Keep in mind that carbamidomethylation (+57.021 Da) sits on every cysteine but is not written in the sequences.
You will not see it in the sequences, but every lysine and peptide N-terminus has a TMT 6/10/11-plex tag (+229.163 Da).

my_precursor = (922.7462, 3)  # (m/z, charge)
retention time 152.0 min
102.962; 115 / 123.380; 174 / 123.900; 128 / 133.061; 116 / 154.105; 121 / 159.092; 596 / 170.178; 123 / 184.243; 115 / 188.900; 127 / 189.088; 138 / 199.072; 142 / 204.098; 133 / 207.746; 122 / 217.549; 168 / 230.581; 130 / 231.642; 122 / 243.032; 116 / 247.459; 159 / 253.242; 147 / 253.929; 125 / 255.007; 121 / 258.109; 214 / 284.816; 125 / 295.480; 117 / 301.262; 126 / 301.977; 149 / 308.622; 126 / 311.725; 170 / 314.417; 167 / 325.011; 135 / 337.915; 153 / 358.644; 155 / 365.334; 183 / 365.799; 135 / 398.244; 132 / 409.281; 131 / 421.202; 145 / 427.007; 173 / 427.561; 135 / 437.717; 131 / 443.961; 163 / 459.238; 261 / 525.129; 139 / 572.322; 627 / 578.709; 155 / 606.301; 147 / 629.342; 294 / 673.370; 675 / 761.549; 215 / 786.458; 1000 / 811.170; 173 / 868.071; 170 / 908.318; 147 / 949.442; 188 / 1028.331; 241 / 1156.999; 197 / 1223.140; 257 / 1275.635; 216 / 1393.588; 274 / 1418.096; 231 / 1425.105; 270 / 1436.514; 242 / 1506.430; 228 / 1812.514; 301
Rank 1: DNLTLWTSDTQADADDADQQEAN
Estimated confidence: fairly confident
Mods: only the fixed ones
Formula: C110[13C]4H173N30[15N]O49
Theoretical neutral mass: 2765.2103 Da
Precursor error: +2.3 ppm
Backbone bonds with an ion: 7 of 22
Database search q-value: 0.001
Neutral mass: 2765.217 Da
Annotation:
133.061 y1
159.092 imm. W
204.098 y2
258.109 internal ADA
459.238 b2
572.322 b3
673.370 b4
786.458 b5
1275.635 b9

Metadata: Taxonomy: Mytilus galloprovincialis. The sample: material: oocytes; multiplexed conditions: seawater control, DMSO 1.5 M, ethylene glycol 1.5 M, each cryoprotectant with flash freezing or monitored slow freezing; fraction: 1. The peptides result from digestion with trypsin. For these measurements the instrument was LTQ Orbitrap Elite.